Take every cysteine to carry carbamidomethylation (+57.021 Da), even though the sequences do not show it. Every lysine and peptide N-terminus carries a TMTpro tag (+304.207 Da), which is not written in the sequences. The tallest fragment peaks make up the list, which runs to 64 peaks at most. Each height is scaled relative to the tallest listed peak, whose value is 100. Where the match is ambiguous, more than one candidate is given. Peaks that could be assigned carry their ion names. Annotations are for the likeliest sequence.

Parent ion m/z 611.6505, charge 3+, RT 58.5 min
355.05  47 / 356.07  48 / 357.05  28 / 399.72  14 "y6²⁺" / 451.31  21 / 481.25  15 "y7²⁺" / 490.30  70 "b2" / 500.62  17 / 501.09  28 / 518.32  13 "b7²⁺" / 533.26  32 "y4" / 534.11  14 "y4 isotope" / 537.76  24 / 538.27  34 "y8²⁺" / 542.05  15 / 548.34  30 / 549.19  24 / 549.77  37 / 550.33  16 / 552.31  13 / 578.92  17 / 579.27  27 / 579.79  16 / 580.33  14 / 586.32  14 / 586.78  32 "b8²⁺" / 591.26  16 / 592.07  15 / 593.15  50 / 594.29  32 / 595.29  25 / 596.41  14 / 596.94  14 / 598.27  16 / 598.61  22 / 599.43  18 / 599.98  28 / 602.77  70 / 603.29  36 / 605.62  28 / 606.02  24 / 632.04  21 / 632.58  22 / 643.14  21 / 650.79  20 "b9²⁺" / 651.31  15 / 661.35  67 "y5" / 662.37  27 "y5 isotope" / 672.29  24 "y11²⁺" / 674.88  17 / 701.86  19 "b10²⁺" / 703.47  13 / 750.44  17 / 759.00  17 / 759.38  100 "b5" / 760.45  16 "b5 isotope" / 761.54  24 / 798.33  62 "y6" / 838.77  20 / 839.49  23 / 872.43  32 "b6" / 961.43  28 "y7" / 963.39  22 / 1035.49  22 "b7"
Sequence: GQPGDIYHQTWAR (secure)
PTMs: only the fixed ones; Chemical formula: C76[13C]7H122N22[15N]2O23; Error: +0.4 ppm; Intensity explained: 37%; Bonds covered: 7 of 12; Precursor neutral mass: 1831.930 Da; Order not fixed by the main ion series: G1-Q2, P3-D5, W11-R13

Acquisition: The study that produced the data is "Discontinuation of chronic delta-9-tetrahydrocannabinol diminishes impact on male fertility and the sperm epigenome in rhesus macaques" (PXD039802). Species sampled: Macaca mulatta. Sample conditions: run type: fraction series; material: seminal fluid; mixed conditions: pre-THC, moderate THC, heavy THC and post-discontinuation samples plus pooled reference. Digest: trypsin. Run on Orbitrap Fusion. The fragment scans are low resolution (about ±0.5 m/z).